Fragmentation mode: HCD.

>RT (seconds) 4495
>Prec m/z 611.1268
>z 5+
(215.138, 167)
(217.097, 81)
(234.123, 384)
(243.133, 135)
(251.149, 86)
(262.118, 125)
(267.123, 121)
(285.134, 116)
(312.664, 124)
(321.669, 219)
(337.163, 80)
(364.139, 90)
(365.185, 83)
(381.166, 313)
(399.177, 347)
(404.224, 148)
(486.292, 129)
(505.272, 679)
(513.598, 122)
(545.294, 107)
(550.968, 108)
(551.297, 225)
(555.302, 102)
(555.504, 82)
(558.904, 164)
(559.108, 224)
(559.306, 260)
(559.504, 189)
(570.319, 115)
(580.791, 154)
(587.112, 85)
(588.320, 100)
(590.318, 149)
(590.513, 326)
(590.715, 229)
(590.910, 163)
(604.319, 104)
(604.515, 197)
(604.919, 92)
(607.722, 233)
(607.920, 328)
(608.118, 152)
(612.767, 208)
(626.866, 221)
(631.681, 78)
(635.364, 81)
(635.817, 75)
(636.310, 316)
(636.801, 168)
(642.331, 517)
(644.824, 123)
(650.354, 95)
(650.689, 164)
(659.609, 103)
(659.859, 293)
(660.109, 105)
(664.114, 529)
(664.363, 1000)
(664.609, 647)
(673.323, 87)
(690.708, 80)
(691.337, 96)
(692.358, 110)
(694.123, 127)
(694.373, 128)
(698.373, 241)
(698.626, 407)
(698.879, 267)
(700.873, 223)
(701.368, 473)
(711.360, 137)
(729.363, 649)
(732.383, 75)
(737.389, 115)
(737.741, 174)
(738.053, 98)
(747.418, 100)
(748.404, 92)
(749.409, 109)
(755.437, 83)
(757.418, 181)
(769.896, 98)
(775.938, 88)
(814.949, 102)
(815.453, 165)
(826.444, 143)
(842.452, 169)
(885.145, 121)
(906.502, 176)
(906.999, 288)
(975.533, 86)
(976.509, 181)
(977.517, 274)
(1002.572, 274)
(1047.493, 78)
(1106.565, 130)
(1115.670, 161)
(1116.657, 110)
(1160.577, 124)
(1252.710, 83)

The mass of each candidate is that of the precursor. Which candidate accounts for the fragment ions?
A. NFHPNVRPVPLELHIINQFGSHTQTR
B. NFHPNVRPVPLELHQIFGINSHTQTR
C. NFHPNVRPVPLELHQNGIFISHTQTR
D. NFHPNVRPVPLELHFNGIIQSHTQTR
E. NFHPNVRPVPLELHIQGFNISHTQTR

The peptide is NFHPNVRPVPLELHIQGFNISHTQTR (E). Matches (b and y ions) = 19 for A, 20 for B, 20 for C, 18 for D and 24 for E.

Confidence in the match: almost certain, 99%
Interpreted peaks:
| m/z | ion |
|---|---|
| 215.138 | int. LE-28 |
| 234.123 | a2 |
| 243.133 | int. LE |
| 251.149 | int. LH |
| 262.118 | b2 |
| 285.134 | int. FH |
| 312.664 | y5-18^2 |
| 321.669 | y5^2 |
| 365.185 | y6^2 |
| 381.166 | b3-18 |
| 399.177 | b3 |
| 404.224 | y3 |
| 505.272 | y4 |
| 513.598 | y13^3 |
| 550.968 | b14^3 |
| 551.297 | y14^3 |
| 558.904 | y24^5 |
| 559.108 | y24^5 M+1 |
| 559.306 | y24^5 M+2 |
| 559.504 | y24^5 M+3 |
| 580.791 | y10^2 |
| 588.320 | y25^5 |
| 607.722 | prec-17^5 |
| 607.920 | prec-17^5 M+1 |
| 608.118 | prec-17^5 M+2 |
| 635.817 | y11-18^2 |
| 636.310 | y11-17^2 |
| 642.331 | y5 |
| 644.824 | y11^2 |
| 650.354 | b17^3 |
| 650.689 | b17^3 M+1 |
| 664.363 | y17^3 |
| 691.337 | b6-18 |
| 692.358 | b12-17^2 |
| 700.873 | b12^2 |
| 701.368 | y12^2 |
| 711.360 | y6-18 |
| 729.363 | y6 |
| 737.389 | b19^3 |
| 748.404 | b13-18^2 |
| 757.418 | b13^2 |
| 769.896 | y13^2 |
| 826.444 | y14^2 |
| 842.452 | y7 |
| 885.145 | y23^3 |
| 1160.577 | y10 |